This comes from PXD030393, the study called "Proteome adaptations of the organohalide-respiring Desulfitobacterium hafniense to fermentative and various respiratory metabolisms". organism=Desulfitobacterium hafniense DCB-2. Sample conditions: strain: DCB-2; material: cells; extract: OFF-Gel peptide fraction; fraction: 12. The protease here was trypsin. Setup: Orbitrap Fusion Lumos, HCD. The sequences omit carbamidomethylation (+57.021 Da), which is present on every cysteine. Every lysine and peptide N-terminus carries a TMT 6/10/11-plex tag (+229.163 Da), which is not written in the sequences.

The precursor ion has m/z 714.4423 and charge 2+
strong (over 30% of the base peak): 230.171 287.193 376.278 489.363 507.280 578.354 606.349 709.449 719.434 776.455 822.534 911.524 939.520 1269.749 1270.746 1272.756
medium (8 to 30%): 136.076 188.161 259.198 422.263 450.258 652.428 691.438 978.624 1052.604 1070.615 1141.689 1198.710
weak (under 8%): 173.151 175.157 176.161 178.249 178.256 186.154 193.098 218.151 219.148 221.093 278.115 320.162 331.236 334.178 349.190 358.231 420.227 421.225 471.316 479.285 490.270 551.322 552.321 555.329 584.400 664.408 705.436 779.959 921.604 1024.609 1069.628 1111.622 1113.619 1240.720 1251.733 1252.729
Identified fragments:
376.278 → y1
489.363 → y2
652.428 → y3
709.449 → y4
822.534 → y5
921.604 → y6
978.624 → y7
1141.689 → y8
287.193 → b1
450.258 → b2
507.280 → b3
606.349 → b4
719.434 → b5
776.455 → b6
939.520 → b7
1052.604 → b8
691.438 → y4-H2O
259.198 → a1
422.263 → a2
479.285 → a3
578.354 → a4
911.524 → a7
1024.609 → a8
705.436 → parent-H2O 2+
193.098 → YG-CO internal
221.093 → YG internal
320.162 → YGV internal
334.178 → IGY internal
136.076 → imm. Y
230.171 → whole tag
Proposed peptides:
* GYGVIGYLK - 99%
Mods: only the fixed ones
Bonds covered: 8 of 8
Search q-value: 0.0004